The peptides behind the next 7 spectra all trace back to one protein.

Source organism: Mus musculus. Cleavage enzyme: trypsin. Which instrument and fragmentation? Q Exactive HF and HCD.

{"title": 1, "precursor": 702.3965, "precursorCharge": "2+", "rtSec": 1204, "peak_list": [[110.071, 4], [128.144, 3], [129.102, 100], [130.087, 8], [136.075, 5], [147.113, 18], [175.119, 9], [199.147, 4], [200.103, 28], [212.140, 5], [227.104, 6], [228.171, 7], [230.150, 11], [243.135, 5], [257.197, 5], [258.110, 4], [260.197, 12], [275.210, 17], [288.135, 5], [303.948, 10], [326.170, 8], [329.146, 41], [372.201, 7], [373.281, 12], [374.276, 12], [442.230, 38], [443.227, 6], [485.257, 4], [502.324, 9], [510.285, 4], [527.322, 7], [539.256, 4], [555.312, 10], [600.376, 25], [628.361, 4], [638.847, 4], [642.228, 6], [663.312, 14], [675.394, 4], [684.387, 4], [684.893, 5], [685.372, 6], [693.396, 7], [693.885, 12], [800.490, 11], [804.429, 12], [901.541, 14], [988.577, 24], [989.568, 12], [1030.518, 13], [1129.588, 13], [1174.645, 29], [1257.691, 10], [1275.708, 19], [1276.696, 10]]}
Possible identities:
* KTWSTVTPEVKK | very high, 99%
Peak identities: 129.102 is y1-H2O, 130.087 is y1-NH3, 147.113 is y1, 212.140 is b2-H2O, 227.104 is internal-PE, 228.171 is internal-VK, 230.150 is b2, 257.197 is y2-H2O, 275.210 is y2, 288.135 is internal-TW, 326.170 is internal-PEV, 374.276 is y3, 442.230 is b8-H2O^2, 485.257 is b4-H2O, 600.376 is y5, 684.387 is y6-NH3, 685.372 is b6-H2O, 693.396 is prec-H2O^2, 693.885 is prec-NH3^2, 800.490 is y7, 804.429 is b7, 901.541 is y8, 988.577 is y9, 1030.518 is b9, 1129.588 is b10, 1174.645 is y10, 1257.691 is b11, 1275.708 is y11

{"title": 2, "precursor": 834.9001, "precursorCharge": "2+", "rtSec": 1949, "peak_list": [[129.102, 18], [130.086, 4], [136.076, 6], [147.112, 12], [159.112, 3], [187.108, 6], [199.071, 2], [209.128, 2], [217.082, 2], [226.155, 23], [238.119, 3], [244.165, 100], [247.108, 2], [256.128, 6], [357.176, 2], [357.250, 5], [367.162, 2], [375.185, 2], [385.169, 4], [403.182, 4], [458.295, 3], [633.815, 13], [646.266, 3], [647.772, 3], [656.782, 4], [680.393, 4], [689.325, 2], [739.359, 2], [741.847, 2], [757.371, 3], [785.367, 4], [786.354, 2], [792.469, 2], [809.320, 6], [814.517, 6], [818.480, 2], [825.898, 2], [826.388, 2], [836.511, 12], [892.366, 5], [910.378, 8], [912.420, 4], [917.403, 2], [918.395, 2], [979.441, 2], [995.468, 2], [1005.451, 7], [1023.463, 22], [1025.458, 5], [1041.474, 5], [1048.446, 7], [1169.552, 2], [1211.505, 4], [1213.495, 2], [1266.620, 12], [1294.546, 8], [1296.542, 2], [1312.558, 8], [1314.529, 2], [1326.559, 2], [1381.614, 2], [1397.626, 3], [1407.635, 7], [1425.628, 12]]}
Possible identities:
* VSSEPKEC[+57.0215]MYTIPK | very high, 99%
Peak identities: 129.102 is y1-H2O, 130.086 is y1-NH3, 136.076 is Imm-Y, 147.112 is y1, 159.112 is a2, 187.108 is b2, 199.071 is internal-SE-H2O, 217.082 is internal-SE, 226.155 is y2-H2O, 244.165 is y2, 256.128 is b3-H2O, 357.250 is y3, 375.185 is a4, 385.169 is b4-H2O, 403.182 is b4, 458.295 is y4, 633.815 is y10^2, 646.266 is internal-PKEC[+57.0215]M, 647.772 is b11-H2O^2, 656.782 is b11^2, 689.325 is y11-H2O^2, 739.359 is b7-H2O, 741.847 is y12^2, 757.371 is b7, 785.367 is y13^2, 825.898 is prec-H2O^2, 826.388 is prec-NH3^2, 912.420 is y7, 917.403 is b8, 1023.463 is y8-H2O, 1041.474 is y8, 1048.446 is b9, 1169.552 is y9, 1211.505 is b10, 1266.620 is y10, 1294.546 is b11-H2O, 1312.558 is b11, 1407.635 is b12-H2O, 1425.628 is b12

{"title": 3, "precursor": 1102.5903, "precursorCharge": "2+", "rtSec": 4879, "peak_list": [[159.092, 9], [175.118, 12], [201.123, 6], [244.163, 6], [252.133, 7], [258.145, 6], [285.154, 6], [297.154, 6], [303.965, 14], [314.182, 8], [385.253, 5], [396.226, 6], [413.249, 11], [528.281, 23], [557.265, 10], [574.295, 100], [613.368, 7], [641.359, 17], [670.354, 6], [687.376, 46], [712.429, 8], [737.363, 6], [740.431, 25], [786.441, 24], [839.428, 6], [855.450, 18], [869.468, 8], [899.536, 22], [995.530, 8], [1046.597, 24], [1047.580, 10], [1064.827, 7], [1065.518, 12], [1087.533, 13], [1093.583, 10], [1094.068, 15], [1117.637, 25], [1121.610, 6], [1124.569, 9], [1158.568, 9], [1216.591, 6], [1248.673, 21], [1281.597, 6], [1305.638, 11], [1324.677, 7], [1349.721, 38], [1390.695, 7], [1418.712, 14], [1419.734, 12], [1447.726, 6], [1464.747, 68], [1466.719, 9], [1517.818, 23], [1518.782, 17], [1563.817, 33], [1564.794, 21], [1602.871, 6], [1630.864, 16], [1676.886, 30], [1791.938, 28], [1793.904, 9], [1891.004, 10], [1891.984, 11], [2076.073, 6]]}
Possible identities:
* KGQVDLVDTMAFLVIPNSTR | very high, 99%
Peak identities: 175.118 is y1, 285.154 is internal-GQV, 297.154 is b3-NH3, 314.182 is b3, 385.253 is a4, 396.226 is b4-NH3, 413.249 is b4, 528.281 is b5, 557.265 is y5-NH3, 574.295 is y5, 613.368 is a6, 641.359 is b6, 670.354 is y6-NH3, 687.376 is y6, 712.429 is a7, 740.431 is b7, 786.441 is y7, 855.450 is b8, 899.536 is y8, 1046.597 is y9, 1087.533 is b10, 1093.583 is prec-H2O^2, 1094.068 is prec-NH3^2, 1117.637 is y10, 1158.568 is b11, 1248.673 is y11, 1305.638 is b12, 1349.721 is y12, 1418.712 is b13, 1447.726 is y13-NH3, 1464.747 is y13, 1517.818 is b14, 1563.817 is y14, 1630.864 is b15, 1676.886 is y15, 1791.938 is y16, 1891.004 is y17, 2076.073 is y19

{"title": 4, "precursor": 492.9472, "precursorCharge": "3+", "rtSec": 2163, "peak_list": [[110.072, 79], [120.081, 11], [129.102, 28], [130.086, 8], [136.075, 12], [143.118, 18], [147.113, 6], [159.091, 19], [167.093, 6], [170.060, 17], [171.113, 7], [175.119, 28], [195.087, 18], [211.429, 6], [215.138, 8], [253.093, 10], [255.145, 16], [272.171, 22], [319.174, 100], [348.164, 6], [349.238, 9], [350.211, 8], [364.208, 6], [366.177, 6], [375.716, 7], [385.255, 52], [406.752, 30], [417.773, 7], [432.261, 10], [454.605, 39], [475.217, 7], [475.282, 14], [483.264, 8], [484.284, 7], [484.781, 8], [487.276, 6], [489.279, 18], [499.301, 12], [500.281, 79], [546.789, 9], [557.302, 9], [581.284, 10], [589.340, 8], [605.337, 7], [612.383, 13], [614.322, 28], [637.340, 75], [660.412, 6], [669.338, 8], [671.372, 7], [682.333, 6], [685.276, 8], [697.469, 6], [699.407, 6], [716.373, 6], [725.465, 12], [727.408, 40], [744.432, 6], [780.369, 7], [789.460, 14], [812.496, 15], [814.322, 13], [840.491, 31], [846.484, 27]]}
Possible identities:
* DKRVDLIHDLPR | very high, 99%
Peak identities: 110.072 is Imm-H, 175.119 is y1, 253.093 is internal-HD, 255.145 is y2-NH3, 272.171 is y2, 319.174 is y5^2, 364.208 is b6^2, 366.177 is internal-IHD, 375.716 is y6^2, 385.255 is y3, 432.261 is y7^2, 454.605 is y11^3, 484.284 is internal-RVDL, 487.276 is prec-NH3^3, 489.279 is b8^2, 499.301 is b4, 500.281 is y4, 546.789 is b9^2, 614.322 is b5, 637.340 is y5, 727.408 is b6, 812.496 is a7, 840.491 is b7, 846.484 is y7-NH3

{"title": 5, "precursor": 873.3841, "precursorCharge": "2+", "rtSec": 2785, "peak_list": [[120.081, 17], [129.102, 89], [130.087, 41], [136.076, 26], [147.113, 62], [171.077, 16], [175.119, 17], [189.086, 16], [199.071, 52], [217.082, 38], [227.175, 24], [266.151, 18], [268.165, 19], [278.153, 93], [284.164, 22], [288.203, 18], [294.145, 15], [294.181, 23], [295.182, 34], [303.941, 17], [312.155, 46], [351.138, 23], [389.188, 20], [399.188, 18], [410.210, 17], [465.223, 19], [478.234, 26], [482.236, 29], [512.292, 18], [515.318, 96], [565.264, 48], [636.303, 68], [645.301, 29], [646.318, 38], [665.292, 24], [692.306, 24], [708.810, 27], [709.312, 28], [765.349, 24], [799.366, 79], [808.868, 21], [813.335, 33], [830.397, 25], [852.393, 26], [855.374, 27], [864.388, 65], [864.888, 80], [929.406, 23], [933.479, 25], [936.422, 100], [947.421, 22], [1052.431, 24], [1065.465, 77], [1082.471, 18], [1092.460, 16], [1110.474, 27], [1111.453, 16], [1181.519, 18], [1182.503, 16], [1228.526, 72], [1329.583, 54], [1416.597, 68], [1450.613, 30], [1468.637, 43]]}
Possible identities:
* ESLSTYEHYASAEMK | very high, 99%
Peak identities: 129.102 is y1-H2O, 130.087 is y1-NH3, 136.076 is Imm-Y, 147.113 is y1, 189.086 is a2, 199.071 is b2-H2O, 217.082 is b2, 278.153 is y2, 312.155 is b3-H2O, 389.188 is y3-H2O, 399.188 is b4-H2O, 478.234 is y4, 565.264 is y5, 636.303 is y6, 665.292 is y11^2, 708.810 is y12^2, 709.312 is y12^2 M+1, 765.349 is y13^2, 799.366 is y7, 808.868 is y14^2, 864.388 is prec-H2O^2, 864.888 is prec-H2O^2 M+1, 929.406 is b8-H2O, 936.422 is y8, 947.421 is b8, 1065.465 is y9, 1092.460 is b9-H2O, 1110.474 is b9, 1181.519 is b10, 1228.526 is y10, 1329.583 is y11, 1416.597 is y12, 1450.613 is b13-H2O, 1468.637 is b13

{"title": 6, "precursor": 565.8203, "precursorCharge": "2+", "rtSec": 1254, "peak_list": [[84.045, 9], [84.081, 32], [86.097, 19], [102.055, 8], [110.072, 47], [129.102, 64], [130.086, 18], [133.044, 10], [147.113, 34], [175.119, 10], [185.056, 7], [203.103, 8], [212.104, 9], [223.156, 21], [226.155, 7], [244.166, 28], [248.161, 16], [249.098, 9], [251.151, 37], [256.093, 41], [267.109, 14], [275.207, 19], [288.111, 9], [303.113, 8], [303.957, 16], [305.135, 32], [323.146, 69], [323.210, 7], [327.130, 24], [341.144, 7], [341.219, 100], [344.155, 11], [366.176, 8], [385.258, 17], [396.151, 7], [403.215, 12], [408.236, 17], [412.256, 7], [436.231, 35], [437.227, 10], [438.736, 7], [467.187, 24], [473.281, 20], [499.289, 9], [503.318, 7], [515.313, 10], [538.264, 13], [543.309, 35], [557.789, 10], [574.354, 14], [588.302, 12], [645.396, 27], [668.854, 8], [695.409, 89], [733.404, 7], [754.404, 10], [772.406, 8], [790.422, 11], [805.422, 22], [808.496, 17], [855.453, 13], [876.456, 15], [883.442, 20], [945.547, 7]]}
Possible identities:
* GQHLPVSAPPK | very high, 99%
Peak identities: 84.045 is Imm-Q-NH3, 84.081 is Imm-K-NH3, 86.097 is Imm-L/I, 110.072 is Imm-H, 129.102 is y1-H2O, 130.086 is y1-NH3, 147.113 is y1, 223.156 is internal-HL-CO, 226.155 is y2-H2O, 244.166 is y2, 251.151 is internal-HL, 305.135 is b3-H2O, 323.146 is b3, 323.210 is y3-H2O, 341.219 is y3, 408.236 is a4, 412.256 is y4, 436.231 is b4, 473.281 is y9^2, 499.289 is y5, 695.409 is y7, 772.406 is b8-H2O, 790.422 is b8, 808.496 is y8, 945.547 is y9

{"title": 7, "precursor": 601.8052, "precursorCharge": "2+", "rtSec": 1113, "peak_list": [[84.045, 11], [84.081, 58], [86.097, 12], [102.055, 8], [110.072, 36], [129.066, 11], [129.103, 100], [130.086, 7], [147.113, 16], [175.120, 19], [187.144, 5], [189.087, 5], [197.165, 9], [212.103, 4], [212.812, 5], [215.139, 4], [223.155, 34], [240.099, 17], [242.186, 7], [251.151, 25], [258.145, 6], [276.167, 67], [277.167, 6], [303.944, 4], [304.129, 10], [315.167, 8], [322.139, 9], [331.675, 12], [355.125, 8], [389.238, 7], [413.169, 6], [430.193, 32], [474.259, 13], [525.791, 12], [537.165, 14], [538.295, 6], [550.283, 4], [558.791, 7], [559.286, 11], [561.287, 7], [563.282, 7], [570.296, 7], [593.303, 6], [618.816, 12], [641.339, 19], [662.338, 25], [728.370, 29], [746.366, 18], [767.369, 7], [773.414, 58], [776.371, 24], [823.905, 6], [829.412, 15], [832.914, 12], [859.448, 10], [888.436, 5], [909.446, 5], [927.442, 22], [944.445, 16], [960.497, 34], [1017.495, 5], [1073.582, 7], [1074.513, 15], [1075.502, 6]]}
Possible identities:
* KGEDPLATDTR | very high, 99%
Peak identities: 84.045 is Imm-E-H2O, 84.081 is Imm-K-NH3, 86.097 is Imm-L/I, 102.055 is Imm-E, 175.120 is y1, 276.167 is y2, 315.167 is b3, 413.169 is b4-NH3, 430.193 is b4, 563.282 is y5, 773.414 is y7, 888.436 is y8, 909.446 is b9-H2O, 927.442 is b9, 1017.495 is y9, 1074.513 is y10

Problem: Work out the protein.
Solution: Titin (Ttn, A2ASS6).